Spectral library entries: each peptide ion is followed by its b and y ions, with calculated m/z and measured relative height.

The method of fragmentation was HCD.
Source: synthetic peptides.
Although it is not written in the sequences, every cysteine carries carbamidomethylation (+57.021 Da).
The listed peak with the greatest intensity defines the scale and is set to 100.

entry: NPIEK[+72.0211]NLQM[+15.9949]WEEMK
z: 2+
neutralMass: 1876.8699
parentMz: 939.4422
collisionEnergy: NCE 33
mz_array: [147.113, 212.103, 278.153, 325.187, 407.196, 454.230, 536.238, 654.346, 722.318, 768.389, 866.389, 869.353, 997.412, 1110.496, 1224.539, 1424.655, 1553.697]
intensity_array: [82, 78, 43, 100, 21, 42, 27, 37, 40, 20, 19, 44, 29, 29, 76, 31, 46]
ion: ["y_1", "b_2", "y_2", "b_3", "y_3", "b_4", "y_4", "b_5", "y_5", "b_6", "b_13²⁺", "y_6", "y_7", "y_8", "y_9", "y_10", "y_11"]

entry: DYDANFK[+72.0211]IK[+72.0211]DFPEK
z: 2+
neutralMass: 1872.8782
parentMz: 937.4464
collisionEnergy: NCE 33
mz_array: [147.113, 276.155, 279.098, 373.208, 394.124, 465.162, 520.277, 579.205, 635.304, 726.273, 835.420, 948.504, 1148.620, 1295.688, 1409.731]
intensity_array: [21, 9, 36, 100, 54, 7, 57, 10, 35, 15, 54, 63, 38, 32, 20]
ion: ["y_1", "y_2", "b_2", "y_3", "b_3", "b_4", "y_4", "b_5", "y_5", "b_6", "y_6", "y_7", "y_8", "y_9", "y_10"]

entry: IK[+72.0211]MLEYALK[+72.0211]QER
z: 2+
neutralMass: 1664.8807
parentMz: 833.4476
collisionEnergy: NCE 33
mz_array: [175.119, 304.162, 314.207, 432.220, 445.248, 558.332, 632.336, 745.420, 816.457, 921.475, 979.521, 1108.563, 1221.647, 1352.688, 1552.804]
intensity_array: [27, 3, 64, 9, 25, 4, 14, 17, 25, 3, 44, 44, 50, 100, 4]
ion: ["y_1", "y_2", "b_2", "y_3", "b_3", "b_4", "y_4", "y_5", "y_6", "b_7", "y_7", "y_8", "y_9", "y_10", "y_11"]

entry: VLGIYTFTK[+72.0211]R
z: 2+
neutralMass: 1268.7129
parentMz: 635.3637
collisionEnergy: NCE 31
mz_array: [175.119, 213.160, 270.181, 375.235, 383.265, 444.235, 476.283, 529.287, 546.329, 548.308, 623.351, 724.399, 887.462, 895.492, 1000.546, 1057.568, 1170.652]
intensity_array: [55, 60, 92, 4, 7, 8, 12, 3, 1, 1, 24, 43, 100, 1, 8, 86, 3]
ion: ["y_1", "b_2", "b_3", "y_2", "b_4", "y_6²⁺", "y_3", "y_8²⁺", "b_5", "b_9²⁺", "y_4", "y_5", "y_6", "b_8", "y_7", "y_8", "y_9"]

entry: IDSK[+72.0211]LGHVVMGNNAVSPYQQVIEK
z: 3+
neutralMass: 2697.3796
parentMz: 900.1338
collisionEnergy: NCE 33
mz_array: [147.113, 229.118, 276.155, 389.239, 488.308, 502.774, 516.266, 546.290, 616.366, 662.340, 719.361, 744.425, 754.880, 823.431, 907.488, 922.499, 1004.541, 1021.568, 1091.573, 1152.608, 1190.642, 1209.630, 1261.679, 1323.673, 1508.753]
intensity_array: [19, 12, 9, 11, 9, 23, 9, 13, 11, 7, 19, 10, 20, 27, 12, 29, 64, 27, 100, 13, 35, 14, 9, 19, 8]
ion: ["y_1", "b_2", "y_2", "y_3", "y_4", "y_8²⁺", "b_4", "y_9²⁺", "y_5", "b_12²⁺", "b_13²⁺", "y_6", "b_14²⁺", "b_7", "y_7", "b_8", "y_8", "b_9", "y_9", "b_10", "y_10", "b_11", "y_11", "b_12", "b_14"]